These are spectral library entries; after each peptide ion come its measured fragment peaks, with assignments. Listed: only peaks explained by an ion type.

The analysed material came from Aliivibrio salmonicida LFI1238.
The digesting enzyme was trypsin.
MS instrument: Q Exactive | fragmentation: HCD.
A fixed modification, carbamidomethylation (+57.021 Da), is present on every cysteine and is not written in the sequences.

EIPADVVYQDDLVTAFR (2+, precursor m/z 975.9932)
136.076;60 "imm Y"
141.102;86 "int(PA-CO)"
169.097;140 "int(PA)"
175.119;104 "y1"
187.108;42 "int(DV-CO)"
215.103;38 "int(DV)"
215.139;206 "a2"
243.134;55 "b2"
284.124;1000 "int(PAD)"
286.140;38 "int(ADV)"
314.171;34 "int(DVV)"
322.190;40 "y2"
383.192;538 "int(PADV)"
393.225;53 "y3"
482.261;177 "int(PADVV)"
494.272;152 "y4"
508.240;59 "b5-H2O"
593.340;56 "y5"
607.310;31 "b6-H2O"
625.319;36 "b6"
645.323;36 "int(PADVVY)"
706.424;168 "y6"
821.451;148 "y7"
854.930;27 "y15^2"
936.478;172 "y8"
1046.526;32 "y9-H2O"
1047.513;47 "y9-NH3"
1064.537;251 "y9"
1227.600;702 "y10"
1326.669;381 "y11"
1425.737;90 "y12"
1540.764;74 "y13"
1611.799;29 "y14"
1708.853;61 "y15"
Conf.: 99%

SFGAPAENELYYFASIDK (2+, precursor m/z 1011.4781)
141.102;141 "int(AP-CO)"
147.113;126 "y1"
169.097;231 "int(AP)"
207.113;641 "a2"
235.108;433 "b2"
240.134;94 "int(APA)"
244.093;89 "int(EN)"
262.139;166 "y2"
292.129;1000 "b3"
298.140;246 "int(PAE)"
412.182;106 "int(PAEN)"
462.253;167 "y4"
533.294;145 "y5"
541.225;145 "int(PAENE)"
680.362;178 "y6"
830.398;126 "y14^2"
843.425;216 "y7"
1006.488;250 "y8"
1119.571;132 "y9"
1362.654;114 "y11"
1659.793;211 "y14"
Conf.: 99%

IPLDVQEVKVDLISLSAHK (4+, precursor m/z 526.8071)
147.113;195 "y1"
173.129;374 "int(IS-CO)"
183.149;542 "a2"
201.123;325 "int(IS)"
211.144;301 "b2"
229.118;139 "int(LD)"
266.161;261 "y2-H2O"
284.172;390 "y2"
296.135;157 "int(SAH)"
326.171;458 "int(PLD)"
355.209;158 "y3"
425.239;205 "int(PLDV)"
442.241;638 "y4"
456.282;279 "int(EVKV)"
553.298;129 "int(PLDVQ)"
555.321;253 "y5"
618.845;277 "b11^2"
624.344;121 "y6-H2O"
642.357;1000 "y6"
682.338;160 "int(PLDVQE)"
755.439;117 "y7"
795.426;121 "b7"
894.493;174 "b8"
Conf.: 99%

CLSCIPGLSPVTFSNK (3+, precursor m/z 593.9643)
129.102;345 "y1-H2O"
147.113;211 "y1"
155.082;254 "int(PG)"
169.134;339 "int(PV-CO)"
173.129;228 "int(LS-CO)"
197.129;304 "int(PV)"
201.123;200 "int(LS)"
246.125;1000 "a2"
258.145;145 "int(GLS)"
268.165;146 "int(IPG)"
274.119;697 "b2"
348.188;241 "y3"
355.198;239 "int(PGLS)"
361.154;196 "b3"
396.716;248 "y7^2"
495.257;165 "y4"
503.174;138 "b4-H2O"
521.185;136 "b4"
596.302;446 "y5"
634.269;189 "b5"
695.372;166 "y6"
788.342;177 "b7"
792.424;504 "y7"
879.458;197 "y8"
Conf.: 99%

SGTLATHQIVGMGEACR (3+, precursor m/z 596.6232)
145.061;68 "b2"
159.076;53 "int(GT)"
175.119;139 "y1"
228.098;103 "b3-H2O"
239.114;99 "int(TH)"
246.108;179 "b3"
266.125;136 "int(HQ)"
318.123;85 "y2-NH3"
341.182;66 "b4-H2O"
367.173;92 "int(THQ)"
389.695;197 "b8-H2O^2"
406.187;230 "y3"
438.209;136 "int(ATHQ)"
535.228;88 "y4"
592.251;673 "y5"
629.295;72 "y11^2"
723.290;139 "y6"
778.383;86 "b8-H2O"
780.312;1000 "y7"
796.394;254 "b8"
879.381;376 "y8"
909.479;177 "b9"
992.464;138 "y9"
1065.569;53 "b11"
1120.522;97 "y10"
Conf.: 99%